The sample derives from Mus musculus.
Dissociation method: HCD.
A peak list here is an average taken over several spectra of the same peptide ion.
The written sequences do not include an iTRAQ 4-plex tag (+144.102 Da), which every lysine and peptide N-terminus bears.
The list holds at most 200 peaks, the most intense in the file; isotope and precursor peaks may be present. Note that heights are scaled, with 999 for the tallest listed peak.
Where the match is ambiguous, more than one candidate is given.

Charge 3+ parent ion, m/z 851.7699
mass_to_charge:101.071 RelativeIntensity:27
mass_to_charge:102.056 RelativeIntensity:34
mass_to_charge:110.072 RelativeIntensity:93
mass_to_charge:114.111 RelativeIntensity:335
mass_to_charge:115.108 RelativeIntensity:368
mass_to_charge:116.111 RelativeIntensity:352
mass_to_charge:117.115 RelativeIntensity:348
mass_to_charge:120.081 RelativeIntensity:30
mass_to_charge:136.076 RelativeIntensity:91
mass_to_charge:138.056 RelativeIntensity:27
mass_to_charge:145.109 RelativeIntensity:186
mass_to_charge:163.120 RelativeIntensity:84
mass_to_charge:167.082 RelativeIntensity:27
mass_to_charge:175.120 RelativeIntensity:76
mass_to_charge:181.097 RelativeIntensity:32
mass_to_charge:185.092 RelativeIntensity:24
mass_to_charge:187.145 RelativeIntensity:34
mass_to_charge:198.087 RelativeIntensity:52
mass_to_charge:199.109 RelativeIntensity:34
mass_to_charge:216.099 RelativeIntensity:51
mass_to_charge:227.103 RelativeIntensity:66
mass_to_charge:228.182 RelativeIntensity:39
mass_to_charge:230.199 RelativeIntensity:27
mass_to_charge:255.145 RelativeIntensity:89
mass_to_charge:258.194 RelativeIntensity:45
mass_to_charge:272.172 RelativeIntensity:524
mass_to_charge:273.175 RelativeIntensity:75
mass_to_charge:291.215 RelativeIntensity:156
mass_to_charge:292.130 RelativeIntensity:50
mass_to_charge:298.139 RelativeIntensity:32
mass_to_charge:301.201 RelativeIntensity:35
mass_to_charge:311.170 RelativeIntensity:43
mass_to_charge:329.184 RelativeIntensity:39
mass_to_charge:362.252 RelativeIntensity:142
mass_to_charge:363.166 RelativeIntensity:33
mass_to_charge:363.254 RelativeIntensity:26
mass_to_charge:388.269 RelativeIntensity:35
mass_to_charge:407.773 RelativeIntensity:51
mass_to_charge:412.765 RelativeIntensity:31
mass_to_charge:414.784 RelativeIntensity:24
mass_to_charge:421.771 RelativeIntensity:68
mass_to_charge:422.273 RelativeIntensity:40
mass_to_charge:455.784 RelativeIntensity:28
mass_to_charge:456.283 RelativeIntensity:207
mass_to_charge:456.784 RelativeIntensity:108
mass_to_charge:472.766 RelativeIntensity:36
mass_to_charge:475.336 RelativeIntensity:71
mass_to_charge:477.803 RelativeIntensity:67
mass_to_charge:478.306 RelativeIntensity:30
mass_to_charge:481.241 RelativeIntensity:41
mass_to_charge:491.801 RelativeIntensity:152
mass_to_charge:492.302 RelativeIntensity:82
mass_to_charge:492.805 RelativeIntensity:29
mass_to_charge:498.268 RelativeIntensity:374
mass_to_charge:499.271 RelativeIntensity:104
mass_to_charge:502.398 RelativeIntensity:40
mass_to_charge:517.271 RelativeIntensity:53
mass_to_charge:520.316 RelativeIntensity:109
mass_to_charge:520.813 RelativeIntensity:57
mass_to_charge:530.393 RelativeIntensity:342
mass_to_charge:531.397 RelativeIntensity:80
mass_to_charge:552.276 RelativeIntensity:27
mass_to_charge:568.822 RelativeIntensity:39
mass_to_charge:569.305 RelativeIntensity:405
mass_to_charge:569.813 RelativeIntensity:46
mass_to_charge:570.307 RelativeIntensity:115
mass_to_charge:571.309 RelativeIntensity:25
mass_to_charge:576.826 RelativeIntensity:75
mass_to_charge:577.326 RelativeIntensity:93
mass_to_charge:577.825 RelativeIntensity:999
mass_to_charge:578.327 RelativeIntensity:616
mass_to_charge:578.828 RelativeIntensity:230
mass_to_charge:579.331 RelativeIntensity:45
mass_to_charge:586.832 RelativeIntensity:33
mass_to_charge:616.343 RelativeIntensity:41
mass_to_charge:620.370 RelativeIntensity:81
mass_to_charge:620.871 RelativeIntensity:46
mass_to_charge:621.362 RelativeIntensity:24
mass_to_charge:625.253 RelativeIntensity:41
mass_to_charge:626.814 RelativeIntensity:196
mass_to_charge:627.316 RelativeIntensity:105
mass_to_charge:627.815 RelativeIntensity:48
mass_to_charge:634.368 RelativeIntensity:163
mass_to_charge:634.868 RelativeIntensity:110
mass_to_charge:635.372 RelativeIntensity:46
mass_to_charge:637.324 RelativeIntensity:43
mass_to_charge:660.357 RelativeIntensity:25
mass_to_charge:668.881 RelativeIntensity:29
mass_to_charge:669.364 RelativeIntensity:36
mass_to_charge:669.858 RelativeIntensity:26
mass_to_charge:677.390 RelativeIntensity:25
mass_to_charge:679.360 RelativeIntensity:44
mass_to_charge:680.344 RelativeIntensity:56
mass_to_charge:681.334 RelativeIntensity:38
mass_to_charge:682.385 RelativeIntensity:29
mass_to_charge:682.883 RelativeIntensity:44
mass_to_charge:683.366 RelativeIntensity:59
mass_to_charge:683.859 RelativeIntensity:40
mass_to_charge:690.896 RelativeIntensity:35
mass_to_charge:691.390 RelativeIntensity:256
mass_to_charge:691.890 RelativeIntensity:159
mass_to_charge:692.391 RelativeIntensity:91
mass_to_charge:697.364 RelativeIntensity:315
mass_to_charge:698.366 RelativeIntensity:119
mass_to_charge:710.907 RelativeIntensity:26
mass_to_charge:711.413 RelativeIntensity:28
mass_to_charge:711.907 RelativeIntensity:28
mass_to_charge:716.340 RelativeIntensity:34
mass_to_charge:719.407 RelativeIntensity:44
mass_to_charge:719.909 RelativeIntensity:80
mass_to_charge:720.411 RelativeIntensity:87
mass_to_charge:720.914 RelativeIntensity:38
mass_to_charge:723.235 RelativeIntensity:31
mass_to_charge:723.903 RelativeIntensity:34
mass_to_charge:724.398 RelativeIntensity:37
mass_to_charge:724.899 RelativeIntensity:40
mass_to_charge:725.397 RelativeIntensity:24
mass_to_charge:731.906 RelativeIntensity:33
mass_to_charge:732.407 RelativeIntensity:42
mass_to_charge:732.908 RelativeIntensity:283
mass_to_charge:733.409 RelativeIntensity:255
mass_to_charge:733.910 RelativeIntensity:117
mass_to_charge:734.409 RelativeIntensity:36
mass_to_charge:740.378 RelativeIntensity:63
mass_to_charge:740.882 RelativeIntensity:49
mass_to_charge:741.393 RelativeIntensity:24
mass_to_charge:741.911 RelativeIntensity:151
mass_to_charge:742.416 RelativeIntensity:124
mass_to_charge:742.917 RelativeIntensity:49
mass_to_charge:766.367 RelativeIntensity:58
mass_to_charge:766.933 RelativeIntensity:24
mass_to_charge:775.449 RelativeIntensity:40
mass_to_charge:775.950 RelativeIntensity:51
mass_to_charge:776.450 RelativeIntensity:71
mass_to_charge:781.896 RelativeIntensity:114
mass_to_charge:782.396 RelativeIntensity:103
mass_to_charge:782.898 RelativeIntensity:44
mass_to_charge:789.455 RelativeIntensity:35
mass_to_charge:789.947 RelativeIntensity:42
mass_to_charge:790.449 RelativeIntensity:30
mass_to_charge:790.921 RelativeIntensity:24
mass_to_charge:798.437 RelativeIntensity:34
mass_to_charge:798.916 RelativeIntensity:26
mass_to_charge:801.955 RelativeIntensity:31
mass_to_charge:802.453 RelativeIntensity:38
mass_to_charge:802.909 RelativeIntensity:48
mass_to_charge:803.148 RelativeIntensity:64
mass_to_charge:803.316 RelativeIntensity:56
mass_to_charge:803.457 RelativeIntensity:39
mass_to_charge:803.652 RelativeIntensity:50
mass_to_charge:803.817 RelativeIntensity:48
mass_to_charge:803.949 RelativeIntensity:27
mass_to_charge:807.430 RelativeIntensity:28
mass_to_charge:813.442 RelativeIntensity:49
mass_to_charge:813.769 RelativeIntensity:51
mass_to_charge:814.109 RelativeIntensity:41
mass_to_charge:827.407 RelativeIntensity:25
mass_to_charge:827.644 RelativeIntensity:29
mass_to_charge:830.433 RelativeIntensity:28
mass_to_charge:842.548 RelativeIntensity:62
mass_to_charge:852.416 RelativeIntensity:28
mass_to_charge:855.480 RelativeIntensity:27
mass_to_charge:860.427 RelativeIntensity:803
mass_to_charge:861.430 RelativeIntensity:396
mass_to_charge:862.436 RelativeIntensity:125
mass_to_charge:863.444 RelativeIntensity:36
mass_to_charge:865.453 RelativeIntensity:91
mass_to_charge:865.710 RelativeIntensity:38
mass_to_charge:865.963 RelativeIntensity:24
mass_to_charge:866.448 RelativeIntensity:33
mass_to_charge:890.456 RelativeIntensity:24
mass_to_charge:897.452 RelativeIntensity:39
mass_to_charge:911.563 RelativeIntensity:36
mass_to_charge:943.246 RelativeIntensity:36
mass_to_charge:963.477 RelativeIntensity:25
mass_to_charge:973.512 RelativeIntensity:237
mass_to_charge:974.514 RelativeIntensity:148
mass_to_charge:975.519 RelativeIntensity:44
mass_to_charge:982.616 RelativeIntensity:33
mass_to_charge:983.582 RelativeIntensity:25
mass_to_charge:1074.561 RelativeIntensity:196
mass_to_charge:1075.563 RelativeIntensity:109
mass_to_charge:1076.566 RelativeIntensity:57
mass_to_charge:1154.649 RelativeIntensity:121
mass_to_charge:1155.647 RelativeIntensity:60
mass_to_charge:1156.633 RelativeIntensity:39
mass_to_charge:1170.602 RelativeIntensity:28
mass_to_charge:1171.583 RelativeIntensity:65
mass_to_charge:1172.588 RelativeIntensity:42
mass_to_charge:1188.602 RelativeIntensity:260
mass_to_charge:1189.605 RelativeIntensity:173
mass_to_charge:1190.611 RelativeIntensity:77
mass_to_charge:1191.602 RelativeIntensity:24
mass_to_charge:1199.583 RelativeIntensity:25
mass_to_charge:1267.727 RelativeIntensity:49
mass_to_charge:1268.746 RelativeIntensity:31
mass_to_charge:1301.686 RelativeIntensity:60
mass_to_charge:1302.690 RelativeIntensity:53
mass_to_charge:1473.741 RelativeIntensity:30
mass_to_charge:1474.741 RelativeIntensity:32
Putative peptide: IKPSQS[+79.9663]AGDINTIYQAPEPR
How sure: 98%
Chemical formula: C103[13C]6H178N29[15N]2O37P
Share of listed intensity explained: 73%
Backbone bonds with an ion: 14 of 19
Organism: Mus musculus
Residues the ladder does not order: P3-Q5, S6-A7, G8-D9, P17-E18
Matched peaks:
101.07: imm. Q
102.06: imm. E
114.11: reporter
115.11: reporter
116.11: reporter
117.12: reporter
136.08: imm. Y
145.11: whole tag
167.08: int PS-H2O
175.12: y1
185.09: int PS
198.09: int SQ-H2O
199.11: int PE-CO
216.10: int SQ
227.10: int PE
230.20: a1
255.15: y2-NH3
258.19: b1
272.17: y2
273.18: y2 13C
292.13: int YQ
298.14: int APE
311.17: int INT-H2O
329.18: int INT
363.17: int YQA
412.77: b5-H2O 2+
421.77: b5 2+
422.27: b5 2+ 13C
456.28: b6-H3PO4 2+
456.78: b6-H3PO4 2+ 13C
481.24: y4-NH3
491.80: b7-H3PO4 2+
492.30: b7-H3PO4 2+ 13C
492.81: b7-H3PO4 2+ 13C2
498.27: y4
499.27: y4 13C
502.40: a2
520.32: b8-H3PO4 2+
520.81: b8-H3PO4 2+ 13C
530.39: b2
531.40: b2 13C
552.28: y5-NH3
569.31: y5
570.31: y5 13C
571.31: y5 13C2
577.83: b9-H3PO4 2+
578.33: b9-H3PO4 2+ 13C
578.83: b9-H3PO4 2+ 13C2
579.33: b9-H3PO4 2+ 13C3
626.81: b9 2+
627.32: b9 2+ 13C
627.82: b9 2+ 13C2
634.37: b10-H3PO4 2+
634.87: b10-H3PO4 2+ 13C
635.37: b10-H3PO4 2+ 13C2
679.36: y6-H2O
680.34: y6-NH3
691.39: b11-H3PO4 2+
691.89: b11-H3PO4 2+ 13C
692.39: b11-H3PO4 2+ 13C2
697.36: y6
698.37: y6 13C
740.38: b11 2+
740.88: b11 2+ 13C
741.39: b11 2+ 13C2
741.91: b12-H3PO4 2+
742.42: b12-H3PO4 2+ 13C
742.92: b12-H3PO4 2+ 13C2
781.90: b12-H2O 2+
782.40: b12-H2O 2+ 13C
782.90: b12-H2O 2+ 13C2
860.43: y7
861.43: y7 13C
862.44: y7 13C2
863.44: y7 13C3
911.56: b6-H3PO4
963.48: y18-H3PO4 2+
973.51: y8
974.51: y8 13C
975.52: y8 13C2
1074.56: y9
1075.56: y9 13C
1076.57: y9 13C2
1154.65: b9-H3PO4
1155.65: b9-H3PO4 13C
1156.63: b9-H3PO4 13C2
1170.60: y10-H2O
1171.58: y10-NH3
1172.59: y10-NH3 13C
1188.60: y10
1189.61: y10 13C
1190.61: y10 13C2
1191.60: y10 13C3
1267.73: b10-H3PO4
1268.75: b10-H3PO4 13C
1301.69: y11
1302.69: y11 13C
1473.74: y13
1474.74: y13 13C